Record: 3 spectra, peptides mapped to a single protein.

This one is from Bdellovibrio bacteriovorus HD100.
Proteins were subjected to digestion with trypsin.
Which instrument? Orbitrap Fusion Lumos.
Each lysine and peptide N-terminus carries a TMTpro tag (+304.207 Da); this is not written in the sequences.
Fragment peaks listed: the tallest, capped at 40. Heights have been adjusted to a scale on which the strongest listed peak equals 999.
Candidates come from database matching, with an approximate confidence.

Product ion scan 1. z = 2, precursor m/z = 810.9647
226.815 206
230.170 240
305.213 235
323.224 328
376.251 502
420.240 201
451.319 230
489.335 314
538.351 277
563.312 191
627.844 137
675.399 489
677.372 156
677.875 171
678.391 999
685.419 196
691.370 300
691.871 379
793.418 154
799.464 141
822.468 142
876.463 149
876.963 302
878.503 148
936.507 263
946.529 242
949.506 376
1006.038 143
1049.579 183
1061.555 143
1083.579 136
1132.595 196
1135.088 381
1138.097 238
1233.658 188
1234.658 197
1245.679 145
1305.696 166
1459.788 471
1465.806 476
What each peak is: 305.213 = tag ion, 376.251 = b1, 451.319 = y1, 489.335 = b2, 538.351 = y2, 675.399 = b4, 685.419 = y3, 799.464 = y4, 822.468 = b5, 936.507 = b6, 946.529 = y5, 1061.555 = y6, 1083.579 = b7, 1132.595 = y7, 1245.679 = y8
First choice: AIADFNFSK - high

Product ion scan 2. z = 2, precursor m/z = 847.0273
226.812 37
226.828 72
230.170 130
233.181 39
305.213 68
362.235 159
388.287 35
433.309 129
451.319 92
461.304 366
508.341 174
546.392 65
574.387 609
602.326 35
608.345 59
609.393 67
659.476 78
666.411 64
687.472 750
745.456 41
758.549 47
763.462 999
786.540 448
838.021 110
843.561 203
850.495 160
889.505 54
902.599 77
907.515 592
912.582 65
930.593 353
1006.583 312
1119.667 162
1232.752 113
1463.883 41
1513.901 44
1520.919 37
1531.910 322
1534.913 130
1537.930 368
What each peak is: 305.213 = tag ion, 362.235 = b1, 433.309 = a2, 451.319 = y1, 461.304 = b2, 508.341 = y2, 546.392 = a3, 574.387 = b3, 609.393 = y3, 659.476 = a4, 666.411 = y4, 687.472 = b4, 745.456 = y5-H2O, 758.549 = a5, 763.462 = y5, 786.540 = b5, 838.021 = p-H2O 2+, 843.561 = b6, 850.495 = y6, 889.505 = y7-H2O, 902.599 = a7, 907.515 = y7, 912.582 = b7-H2O, 930.593 = b7, 1006.583 = y8, 1119.667 = y9, 1232.752 = y10
First choice: GVLLVGSPGTGK - high

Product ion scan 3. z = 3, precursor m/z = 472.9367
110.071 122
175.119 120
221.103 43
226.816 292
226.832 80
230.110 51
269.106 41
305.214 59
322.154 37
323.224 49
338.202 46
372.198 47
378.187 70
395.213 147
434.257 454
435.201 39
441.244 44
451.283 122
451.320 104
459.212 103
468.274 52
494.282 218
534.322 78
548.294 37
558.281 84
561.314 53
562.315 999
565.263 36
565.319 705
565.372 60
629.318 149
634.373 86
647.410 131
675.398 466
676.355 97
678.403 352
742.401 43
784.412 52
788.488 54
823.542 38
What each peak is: 110.071 = H immonium, 175.119 = y1, 230.110 = y3 2+, 305.214 = tag ion, 322.154 = y2, 395.213 = y3-CH4SO, 434.257 = b1, 459.212 = y3, 494.282 = y4-CH4SO, 534.322 = a2, 558.281 = y4, 562.315 = b2, 565.319 = y5-CH4SO, 629.318 = y5, 647.410 = a3, 675.398 = b3, 678.403 = y6-CH4SO, 742.401 = y6, 788.488 = b4
First choice: EQILAVHM[Oxidation]R - high

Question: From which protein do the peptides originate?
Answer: ATP-dependent zinc metalloprotease FtsH 1 (ftsH1, Q6MLS7).

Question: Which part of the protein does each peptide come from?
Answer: AIADFNFSK (32-40), GVLLVGSPGTGK (198-209), EQILAVHMR (339-347).

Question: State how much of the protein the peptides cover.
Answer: A total of 30 of 645 residues (5%).